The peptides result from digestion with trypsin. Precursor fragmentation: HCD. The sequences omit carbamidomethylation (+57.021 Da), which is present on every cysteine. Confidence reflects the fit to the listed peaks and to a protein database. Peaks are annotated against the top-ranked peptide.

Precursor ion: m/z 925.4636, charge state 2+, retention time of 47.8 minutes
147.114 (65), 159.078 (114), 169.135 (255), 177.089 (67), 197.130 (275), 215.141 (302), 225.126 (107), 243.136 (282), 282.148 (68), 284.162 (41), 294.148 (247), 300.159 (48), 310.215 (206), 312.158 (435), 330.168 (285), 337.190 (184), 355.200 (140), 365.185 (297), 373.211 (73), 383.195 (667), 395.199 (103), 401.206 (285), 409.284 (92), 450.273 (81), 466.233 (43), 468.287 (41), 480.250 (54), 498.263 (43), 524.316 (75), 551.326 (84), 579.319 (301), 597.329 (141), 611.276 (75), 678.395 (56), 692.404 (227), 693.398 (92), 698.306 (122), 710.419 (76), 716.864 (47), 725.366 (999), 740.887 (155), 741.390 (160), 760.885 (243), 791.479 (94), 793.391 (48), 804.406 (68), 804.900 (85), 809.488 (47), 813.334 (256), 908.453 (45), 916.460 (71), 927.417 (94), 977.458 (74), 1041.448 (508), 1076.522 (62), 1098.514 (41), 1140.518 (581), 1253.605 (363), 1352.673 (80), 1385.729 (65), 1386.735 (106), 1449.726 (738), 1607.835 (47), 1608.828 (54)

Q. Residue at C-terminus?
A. Lysine [K].

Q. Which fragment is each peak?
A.
147.114 → y1 +K
294.148 → y2 +M(+15.99)
395.199 → y3 +T
611.276 → y5 +SE
698.306 → y6 +S
813.334 → y7 +D
1041.448 → y9 +DI
1140.518 → y10 +V
1253.605 → y11 +I
1352.673 → y12 +V
1449.726 → y13 +P
725.366 → y13 2+
760.885 → y14 2+ +A
804.406 → y15 2+ +S
243.136 → b2 +EL
330.168 → b3 +S
401.206 → b4 +A
498.263 → b5 +P
597.329 → b6 +V
710.419 → b7 +I
809.488 → b8 +V
1076.522 → y10-CH4SO
1385.729 → y13-CH4SO
225.126 → b2-H2O
312.158 → b3-H2O
383.195 → b4-H2O
480.250 → b5-H2O
579.319 → b6-H2O
692.404 → b7-H2O
791.479 → b8-H2O
215.141 → a2
373.211 → a4
916.460 → parent-H2O 2+
159.078 → internal SA
169.135 → internal PV-CO
197.130 → internal PV
310.215 → internal PVI
355.200 → internal SAPV
409.284 → internal PVIV
524.316 → internal PVIVD
1386.735 → y13-CH4SO isotope

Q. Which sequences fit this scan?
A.
- ELSAPVIVDIDSSETM(+15.99)K - confident

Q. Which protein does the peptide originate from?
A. Nuclear RNA export factor 2 (NXF2, Q9GZY0), residues 360 to 376 (not unique: other genes encoding it, 1).

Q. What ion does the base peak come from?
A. The identity of the m/z 725.366 peak is y13 2+: the last 13 residues (PVIVDIDSSETMK), charge 2+.

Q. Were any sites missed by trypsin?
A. None.